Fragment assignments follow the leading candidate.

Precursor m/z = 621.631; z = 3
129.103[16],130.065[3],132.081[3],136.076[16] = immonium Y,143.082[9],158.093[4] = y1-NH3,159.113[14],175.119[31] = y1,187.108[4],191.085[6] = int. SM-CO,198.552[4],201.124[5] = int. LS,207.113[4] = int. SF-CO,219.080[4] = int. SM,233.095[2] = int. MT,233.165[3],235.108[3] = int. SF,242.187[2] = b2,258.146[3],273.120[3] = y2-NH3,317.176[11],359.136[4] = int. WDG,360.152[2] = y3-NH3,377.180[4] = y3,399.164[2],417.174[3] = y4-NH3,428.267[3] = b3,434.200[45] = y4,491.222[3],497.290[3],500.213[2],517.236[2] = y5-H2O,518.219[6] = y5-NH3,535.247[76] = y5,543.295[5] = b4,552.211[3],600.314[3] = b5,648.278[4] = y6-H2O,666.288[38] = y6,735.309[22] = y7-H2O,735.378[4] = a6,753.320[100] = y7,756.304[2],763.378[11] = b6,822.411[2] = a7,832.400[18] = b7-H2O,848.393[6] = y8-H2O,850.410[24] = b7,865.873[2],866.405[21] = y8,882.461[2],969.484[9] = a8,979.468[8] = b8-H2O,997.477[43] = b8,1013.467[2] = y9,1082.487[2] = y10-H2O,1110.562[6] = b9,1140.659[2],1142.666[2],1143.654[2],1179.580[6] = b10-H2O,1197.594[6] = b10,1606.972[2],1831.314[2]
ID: KLWDGYSFLSMTGSDR (very high)
Elemental formula: C83H123N21O26S
Calculated mass: 1861.8669 Da
Bond coverage: 13 of 15
Protein match: Putative collagen alpha-1(V) chain (G4V8A8)
Species: Schistosoma mansoni

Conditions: The biological source of the sample is Schistosoma mansoni. Sample conditions: material: esophageal fragment; time: adult, 45 days after mouse infection. Digestion was done with trypsin.